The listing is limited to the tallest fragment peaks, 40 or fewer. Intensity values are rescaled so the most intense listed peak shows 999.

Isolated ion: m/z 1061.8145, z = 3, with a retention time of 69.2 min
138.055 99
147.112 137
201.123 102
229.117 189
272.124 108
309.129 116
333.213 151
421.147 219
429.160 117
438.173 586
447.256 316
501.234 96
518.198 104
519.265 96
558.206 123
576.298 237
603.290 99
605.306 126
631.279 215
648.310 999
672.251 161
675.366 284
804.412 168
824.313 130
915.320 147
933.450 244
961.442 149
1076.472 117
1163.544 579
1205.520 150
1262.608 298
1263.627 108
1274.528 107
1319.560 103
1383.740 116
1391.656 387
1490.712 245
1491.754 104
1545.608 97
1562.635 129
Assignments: 147.112: y1+ +K | 333.213: y3+ +SV | 447.256: y4+ +N | 576.298: y5+ +E | 675.366: y6+ +V | 804.412: y7+ +E | 933.450: y8+ +E | 1163.544: y10+ +TE | 1262.608: y11+ +V | 1391.656: y12+ +E | 1490.712: y13+ +V | 309.129: b3+ +[Carbamyl]-HGA | 438.173: b4+ +E | 648.310: b6+ +PL | 961.442: b9+ +PSE | 1076.472: b10+ +D | 1205.520: b11+ +E | 1319.560: b12+ +N | 201.123: internal-VT | 229.117: internal-VE | 429.160: internal-PSED | 558.206: internal-PSEDE | 672.251: internal-PSEDEN
Candidate peptides:
1. [Carbamyl]-HGAEPLPSEDENC[Carbamidomethyl]TLVEVTEEEVENSVK (almost certain, 99%)
Chemical formula: C131H207N35O55S
Calculated monoisotopic mass: 3182.4197 Da
Error: +0.6 ppm
Matched intensity: 74%
Protein: Calcium/calmodulin-dependent protein kinase kinase 2 (CAMKK2, Q96RR4)
Protein positions: 449-476
Order taken from the database: H1-A3, P5-L6, P7-E9, C13-L15, T19-E20, S26-V27

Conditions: Species of origin: Homo sapiens. Sample conditions: clinical group: histologically normal; time: adult; material: monocytes; extract: basic reversed-phase peptide fractionation; method: basic reversed-phase fractionation, LTQ Orbitrap Elite; fraction: 11. The protein sample was treated with trypsin for digestion. The technique used to fragment the peptides was HCD.